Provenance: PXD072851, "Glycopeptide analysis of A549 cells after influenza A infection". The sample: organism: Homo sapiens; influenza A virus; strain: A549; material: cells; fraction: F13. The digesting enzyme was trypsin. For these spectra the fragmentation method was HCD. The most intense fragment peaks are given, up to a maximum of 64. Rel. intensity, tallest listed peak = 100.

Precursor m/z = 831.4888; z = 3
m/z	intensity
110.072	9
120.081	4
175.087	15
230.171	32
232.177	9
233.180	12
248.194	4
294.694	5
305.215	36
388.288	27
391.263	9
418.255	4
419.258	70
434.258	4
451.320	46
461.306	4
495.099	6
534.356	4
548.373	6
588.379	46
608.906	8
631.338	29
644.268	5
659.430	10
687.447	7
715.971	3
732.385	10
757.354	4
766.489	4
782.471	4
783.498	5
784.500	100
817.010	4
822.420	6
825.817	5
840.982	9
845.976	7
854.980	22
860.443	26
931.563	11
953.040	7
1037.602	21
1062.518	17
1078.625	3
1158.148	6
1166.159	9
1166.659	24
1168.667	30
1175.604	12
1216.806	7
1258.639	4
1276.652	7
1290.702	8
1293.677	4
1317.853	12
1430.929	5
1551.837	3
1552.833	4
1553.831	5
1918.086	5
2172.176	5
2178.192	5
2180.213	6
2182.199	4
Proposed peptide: [TMTpro]-NPDTQW[Oxidation]ITK[TMTpro]PVHK[TMTpro] (fairly confident)
Molecular formula: C95[13C]21H185N23[15N]6O30
Error: +3.1 ppm
Explained intensity: 68%
Bonds covered: 11 of 12
From protein: Large ribosomal subunit protein eL15 (RPL15, P61313)
Location: 145-157
Stretches of unproven order: P2-D3
Assignments: H immonium 110.07, y2(2+) 294.69, tag ion 305.22, a1 391.26, b1 419.26, y1 451.32, int TK[TMTpro] 534.36, y2 588.38, y5(2+) 608.91, b3 631.34, int PDTQW[Oxidation] 644.27, y6(2+) 659.43, y3 687.45, y7(2+) 715.97, b4 732.39, int PDTQW[Oxidation]I 757.35, y4-H2O 766.49, y4 784.50, y8(2+) 817.01, precursor-NH3(3+) 825.82, b9-H2O(2+) 845.98, b9(2+) 854.98, b5 860.44, y10(2+) 931.56, b11(2+) 953.04, y12(2+) 1037.60, b6 1062.52, b7 1175.60, y5 1216.81, b8-H2O 1258.64, b8 1276.65, y6 1317.85, y7 1430.93